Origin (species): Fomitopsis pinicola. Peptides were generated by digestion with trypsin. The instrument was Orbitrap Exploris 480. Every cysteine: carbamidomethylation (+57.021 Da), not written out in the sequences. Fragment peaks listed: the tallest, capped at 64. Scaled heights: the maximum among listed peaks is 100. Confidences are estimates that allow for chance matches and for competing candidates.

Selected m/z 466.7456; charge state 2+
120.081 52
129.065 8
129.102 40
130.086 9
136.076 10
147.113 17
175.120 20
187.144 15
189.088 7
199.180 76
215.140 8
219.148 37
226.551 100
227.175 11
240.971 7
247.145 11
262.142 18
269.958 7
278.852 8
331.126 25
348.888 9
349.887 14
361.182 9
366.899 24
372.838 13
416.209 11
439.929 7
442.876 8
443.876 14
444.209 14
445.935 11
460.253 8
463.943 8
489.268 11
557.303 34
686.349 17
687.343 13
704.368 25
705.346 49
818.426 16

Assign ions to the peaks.
175.120 = y_1; 361.182 = y_3; 460.253 = y_4; 557.303 = y_5; 686.349 = y_6; 247.145 = b_2; 219.148 = a_2; 120.081 = immonium F

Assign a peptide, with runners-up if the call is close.
FVEPVEGR (very strong, 98%)

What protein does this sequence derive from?
p-loop containing nucleoside triphosphate hydrolase protein (DAEQUDRAFT_765075, A0A165QXE9, Daedalea quercina), residues 1369 to 1376; it is shared, with other genes numbering 1.

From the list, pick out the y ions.
y1, y3, y4, y5 and y6.

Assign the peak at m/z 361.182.
That's y_3 at m/z 361.182, in other words the last 3 residues (EGR), charge 1+.

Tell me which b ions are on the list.
b2.